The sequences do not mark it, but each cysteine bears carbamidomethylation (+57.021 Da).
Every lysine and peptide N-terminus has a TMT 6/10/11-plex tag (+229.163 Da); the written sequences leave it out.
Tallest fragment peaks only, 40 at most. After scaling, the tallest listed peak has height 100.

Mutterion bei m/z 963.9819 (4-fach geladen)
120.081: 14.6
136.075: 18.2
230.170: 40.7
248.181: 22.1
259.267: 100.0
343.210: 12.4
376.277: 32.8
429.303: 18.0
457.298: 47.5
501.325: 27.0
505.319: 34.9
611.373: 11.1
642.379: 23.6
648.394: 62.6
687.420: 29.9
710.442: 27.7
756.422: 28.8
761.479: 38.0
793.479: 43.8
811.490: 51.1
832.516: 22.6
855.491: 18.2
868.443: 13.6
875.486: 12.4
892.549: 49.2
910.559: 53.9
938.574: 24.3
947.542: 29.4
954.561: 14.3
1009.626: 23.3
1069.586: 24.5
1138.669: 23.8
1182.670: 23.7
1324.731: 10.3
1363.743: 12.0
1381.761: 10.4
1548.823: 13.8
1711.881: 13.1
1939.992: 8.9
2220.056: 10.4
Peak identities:
mz,ion
343.210,y3
938.574,y6
1363.743,y9
1548.823,y11
1711.881,y12
1939.992,y14
501.325,b3
648.394,b4
761.479,b5
832.516,b6
947.542,b7
1182.670,y8-H2O
120.081,immonium F
136.075,immonium Y
230.170,whole tag
First choice: ATVFIADM[+15.9949]EQFAEVN[+0.9840]EVYGQYFDTHKPAR as its M+1 isotope (moderate) / ATVFIADM[+15.9949]EQ[+0.9840]FAEVNEVYGQYFDTHKPAR as its M+1 isotope (very weak)
From protein: 2-iminobutanoate/2-iminopropanoate deaminase (ridA, P37552); Protein positions: 74-102; Protein's organism: Bacillus subtilis; Neutral mass: 3851.898 Da (M+1 peak)

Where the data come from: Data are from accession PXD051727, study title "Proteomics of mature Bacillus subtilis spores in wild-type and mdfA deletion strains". The analysed material came from Bacillus subtilis PY79. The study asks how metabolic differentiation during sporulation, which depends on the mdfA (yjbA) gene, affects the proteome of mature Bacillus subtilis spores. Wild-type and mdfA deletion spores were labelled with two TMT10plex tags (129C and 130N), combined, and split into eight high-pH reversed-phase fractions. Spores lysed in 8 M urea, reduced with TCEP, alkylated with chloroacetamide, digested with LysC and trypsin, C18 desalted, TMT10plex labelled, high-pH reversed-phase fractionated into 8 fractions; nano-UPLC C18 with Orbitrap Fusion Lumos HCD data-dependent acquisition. Experimental condition: strain: PY79; material: mature spores; extract: high pH reversed-phase peptide fraction; fraction: 4. Protease for the digest: trypsin.